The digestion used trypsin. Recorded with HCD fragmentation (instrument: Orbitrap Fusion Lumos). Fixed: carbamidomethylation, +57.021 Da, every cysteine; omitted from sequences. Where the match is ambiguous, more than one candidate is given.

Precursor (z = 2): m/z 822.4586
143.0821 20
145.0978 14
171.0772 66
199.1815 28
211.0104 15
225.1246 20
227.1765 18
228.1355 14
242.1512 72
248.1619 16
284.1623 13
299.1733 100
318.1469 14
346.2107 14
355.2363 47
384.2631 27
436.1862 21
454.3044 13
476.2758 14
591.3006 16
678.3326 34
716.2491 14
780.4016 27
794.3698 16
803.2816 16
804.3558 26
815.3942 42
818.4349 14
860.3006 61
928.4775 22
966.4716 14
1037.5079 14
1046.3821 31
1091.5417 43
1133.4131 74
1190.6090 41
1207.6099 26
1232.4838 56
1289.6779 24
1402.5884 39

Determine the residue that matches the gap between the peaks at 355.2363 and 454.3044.
The two peaks differ by 99.0681; this matches valine (V), residue mass 99.0684.

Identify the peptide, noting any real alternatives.
LLQVVYLHSN[Deamidated]N[Deamidated]ITK
Match confidence: 99%

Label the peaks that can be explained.
y2 (248.1619), y4 (476.2758), y5 (591.3006), y6 (678.3326), y7 (815.3942), y8 (928.4775), y9 (1091.5417), y10 (1190.6090), y11 (1289.6779), b2 (227.1765), b3 (355.2363), b4 (454.3044), a2 (199.1815)

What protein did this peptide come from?
Biglycan (BGN, P21810), residues 301 to 314.